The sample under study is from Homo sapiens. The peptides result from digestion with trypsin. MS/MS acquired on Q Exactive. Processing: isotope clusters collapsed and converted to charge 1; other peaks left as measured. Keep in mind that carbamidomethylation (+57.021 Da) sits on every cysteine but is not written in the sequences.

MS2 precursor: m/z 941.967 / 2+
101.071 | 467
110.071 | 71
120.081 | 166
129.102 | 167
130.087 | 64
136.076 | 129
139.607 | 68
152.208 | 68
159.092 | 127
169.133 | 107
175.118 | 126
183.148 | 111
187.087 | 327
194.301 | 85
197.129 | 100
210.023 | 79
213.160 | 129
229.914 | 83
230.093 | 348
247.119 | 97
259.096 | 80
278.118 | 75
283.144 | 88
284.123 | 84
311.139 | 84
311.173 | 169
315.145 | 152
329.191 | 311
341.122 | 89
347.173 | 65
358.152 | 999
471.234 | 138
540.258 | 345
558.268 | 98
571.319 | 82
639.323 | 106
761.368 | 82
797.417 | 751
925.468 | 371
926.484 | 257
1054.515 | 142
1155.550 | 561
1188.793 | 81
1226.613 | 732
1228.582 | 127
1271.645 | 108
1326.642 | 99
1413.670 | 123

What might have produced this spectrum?
(carb)-WQLSVATEQPELEGPR
Certainty: 90%

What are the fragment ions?
ion	m/z
b2	358.15
y7	797.42
y11	1226.61
y10	1155.55
immonium Q	101.07
y8	925.47
b1	230.09
b4-H2O	540.26
y3	329.19
y9	1054.52
b3	471.23
immonium W	159.09
y1	175.12
b5-H2O	639.32
b4	558.27
b2-NH3	341.12
internal-EGP	284.12
y5	571.32

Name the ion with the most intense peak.
You are looking at b2 at m/z 358.152, which corresponds to the first 2 residues (WQ), charge 1+.

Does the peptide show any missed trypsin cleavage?
None present.

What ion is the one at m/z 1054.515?
The ion at m/z 1054.515 is y9, corresponding to the last 9 residues (EQPELEGPR), charge 1+.

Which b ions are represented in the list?
b1, b2, b3 and b4.